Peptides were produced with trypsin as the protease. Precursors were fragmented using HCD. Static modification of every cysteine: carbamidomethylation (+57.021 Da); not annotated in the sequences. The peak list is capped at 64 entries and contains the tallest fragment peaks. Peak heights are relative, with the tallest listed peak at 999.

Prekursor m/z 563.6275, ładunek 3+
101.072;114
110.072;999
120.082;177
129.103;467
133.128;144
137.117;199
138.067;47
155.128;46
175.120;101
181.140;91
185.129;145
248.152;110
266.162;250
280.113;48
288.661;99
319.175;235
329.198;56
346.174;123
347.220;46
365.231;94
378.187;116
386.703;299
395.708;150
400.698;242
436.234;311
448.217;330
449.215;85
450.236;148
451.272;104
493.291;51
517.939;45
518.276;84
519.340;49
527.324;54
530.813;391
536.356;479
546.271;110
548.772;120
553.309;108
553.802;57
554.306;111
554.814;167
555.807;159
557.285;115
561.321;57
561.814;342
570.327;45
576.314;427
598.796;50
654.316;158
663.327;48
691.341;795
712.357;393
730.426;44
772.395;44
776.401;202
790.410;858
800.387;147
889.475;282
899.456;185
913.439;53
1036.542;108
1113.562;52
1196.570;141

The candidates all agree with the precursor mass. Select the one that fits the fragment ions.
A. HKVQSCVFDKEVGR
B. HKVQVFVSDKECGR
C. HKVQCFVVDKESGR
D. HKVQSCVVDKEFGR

C, sequence HKVQCFVVDKESGR. How many b and y ions match? 8 for A, 8 for B, 24 for C and 8 for D.

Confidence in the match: 99%
Ions assigned: 101.072 = immonium Q, 110.072 = immonium H, 120.082 = immonium F, 175.120 = y1+, 248.152 = b2-H2O+, 266.162 = b2+, 288.661 = y5++, 319.175 = y3+, 346.174 = y6++, 347.220 = b3-H2O+, 365.231 = b3+, 386.703 = y7-H2O++, 395.708 = y7++, 400.698 = b6++, 436.234 = y8-H2O++, 448.217 = y4+, 450.236 = b7++, 493.291 = b4+, 517.939 = y13+++, 548.772 = b9-NH3++, 557.285 = b9++, 576.314 = y5+, 598.796 = y10++, 654.316 = y11-NH3++, 691.341 = y6+, 712.357 = y12++, 772.395 = y7-H2O+, 776.401 = y13++, 790.410 = y7+, 800.387 = b6+, 889.475 = y8+, 899.456 = b7+, 1036.542 = y9+, 1113.562 = b9+, 1196.570 = y10+